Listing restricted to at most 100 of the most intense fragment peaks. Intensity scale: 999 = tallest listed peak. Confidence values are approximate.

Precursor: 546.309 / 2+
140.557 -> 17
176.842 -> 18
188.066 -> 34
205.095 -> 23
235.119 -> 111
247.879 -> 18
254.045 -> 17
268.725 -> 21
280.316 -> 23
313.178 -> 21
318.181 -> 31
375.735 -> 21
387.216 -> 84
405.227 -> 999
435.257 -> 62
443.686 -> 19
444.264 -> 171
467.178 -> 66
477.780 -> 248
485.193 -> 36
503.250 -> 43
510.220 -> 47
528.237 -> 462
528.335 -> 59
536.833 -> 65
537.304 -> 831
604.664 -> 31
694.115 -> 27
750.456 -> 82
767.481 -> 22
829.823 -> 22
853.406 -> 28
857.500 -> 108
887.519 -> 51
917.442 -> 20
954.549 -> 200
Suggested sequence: HPARLGAALW (prob. 0.90)
Formula: C51H78N16O11
Explained intensity: 44%
Backbone bonds with an ion: 4 of 9
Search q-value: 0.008
Residues the ladder does not order: A3-A8
Peak identities: 205.095 = y1, 318.181 = y2, 857.500 = y8, 954.549 = y9, 477.780 = y9 2+, 235.119 = b2, 887.519 = b9, 444.264 = b9 2+, 435.257 = b9-H2O 2+, 537.304 = precursor-H2O 2+

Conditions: Taxon: Homo sapiens. Sample conditions: material: peripheral blood mononuclear cells; clinical group: acute myeloid leukemia; extract: HLA-bound peptides (immunoprecipitation). Proteolytic digestion was not part of the sample preparation. Precursor fragmentation: CID.